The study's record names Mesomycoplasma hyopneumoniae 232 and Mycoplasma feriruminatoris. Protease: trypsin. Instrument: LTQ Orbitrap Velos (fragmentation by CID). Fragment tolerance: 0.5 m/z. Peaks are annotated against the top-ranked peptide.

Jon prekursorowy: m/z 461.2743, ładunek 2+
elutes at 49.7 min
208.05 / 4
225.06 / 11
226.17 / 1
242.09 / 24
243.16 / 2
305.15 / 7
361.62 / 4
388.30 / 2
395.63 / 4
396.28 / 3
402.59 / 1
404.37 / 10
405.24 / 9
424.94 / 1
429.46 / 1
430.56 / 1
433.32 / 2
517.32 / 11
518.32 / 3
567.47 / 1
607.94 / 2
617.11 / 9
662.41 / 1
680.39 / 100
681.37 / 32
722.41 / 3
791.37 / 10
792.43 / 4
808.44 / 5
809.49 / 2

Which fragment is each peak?
y3 +GTK at 305.15 | y4 +V at 404.37 | y5 +L at 517.32 | y6 +Y at 680.39 | y7 +Q at 808.44 | b2 +LQ at 242.09 | b3 +Y at 405.24 | b4 +L at 518.32 | y6-18 at 662.41 | y7-17 at 791.37 | b2-17 at 225.06 | y6 isotope at 681.37 | y7-17 isotope at 792.43 | y7 isotope at 809.49

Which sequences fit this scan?
LQYLVGTK
Reliability: 0.99
Next best: n/a

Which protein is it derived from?
PDxFFG protein (mhp165, Q601N7, Mesomycoplasma hyopneumoniae), residues 1560 to 1567.

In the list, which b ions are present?
b2, b3 and b4.

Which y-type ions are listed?
y3, y4, y5, y6 and y7.